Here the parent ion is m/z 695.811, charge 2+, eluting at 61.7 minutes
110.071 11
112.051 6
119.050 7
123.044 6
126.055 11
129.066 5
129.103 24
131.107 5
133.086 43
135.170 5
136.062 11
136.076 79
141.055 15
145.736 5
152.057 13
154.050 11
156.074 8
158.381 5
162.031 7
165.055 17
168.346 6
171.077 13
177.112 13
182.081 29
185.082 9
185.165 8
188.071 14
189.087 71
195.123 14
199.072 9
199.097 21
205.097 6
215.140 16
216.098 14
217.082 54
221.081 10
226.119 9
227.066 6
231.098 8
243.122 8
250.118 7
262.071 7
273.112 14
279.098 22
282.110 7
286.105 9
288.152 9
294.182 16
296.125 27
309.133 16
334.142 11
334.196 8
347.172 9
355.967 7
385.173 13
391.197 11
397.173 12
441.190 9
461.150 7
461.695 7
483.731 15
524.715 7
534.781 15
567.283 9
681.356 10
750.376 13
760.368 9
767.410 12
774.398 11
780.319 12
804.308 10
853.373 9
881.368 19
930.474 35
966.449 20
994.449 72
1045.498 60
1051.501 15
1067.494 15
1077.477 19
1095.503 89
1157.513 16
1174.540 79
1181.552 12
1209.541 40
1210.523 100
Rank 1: SEEDYRTLTNY 0.99
Chemical formula: C59H87N15O24 | Calculated monoisotopic mass: 1389.6048 Da | Share of listed intensity explained: 53% | Protein match: Chromodomain-helicase-DNA-binding protein 4 (CHD4, Q14839) | Residues: 168-178 | Protein's organism: Homo sapiens | Residues the ladder does not order: S1-E2
Peaks accounted for:
immonium Y: 136.076
y1: 182.081
a2: 189.087
b2-H2O: 199.072
int. TL: 215.140
int. TN: 216.098
b2: 217.082
y2-NH3: 279.098
y2: 296.125
y3: 397.173
b7^2: 441.190
b4: 461.150
y6-NH3: 750.376
y6: 767.410
b6: 780.319
a7: 853.373
b7: 881.368
y7: 930.474
b8: 994.449
y8: 1045.498
b9-H2O: 1077.477
b9: 1095.503
y9-NH3: 1157.513
y9: 1174.540
a10: 1181.552
b10: 1209.541

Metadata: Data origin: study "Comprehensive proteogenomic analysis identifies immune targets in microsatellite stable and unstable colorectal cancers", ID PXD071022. Derived from Homo sapiens. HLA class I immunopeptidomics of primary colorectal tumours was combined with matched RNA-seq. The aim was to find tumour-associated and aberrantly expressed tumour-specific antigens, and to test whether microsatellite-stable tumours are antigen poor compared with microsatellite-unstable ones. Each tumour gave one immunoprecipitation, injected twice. Recorded for this sample: material: primary tumor tissue (colon); clinical group: colorectal signet ring cell carcinoma; extract: HLA class I peptides (W6/32 immunoprecipitation). Data were acquired on peptides that had not been treated with a protease. Spectrometer: Orbitrap Ascend.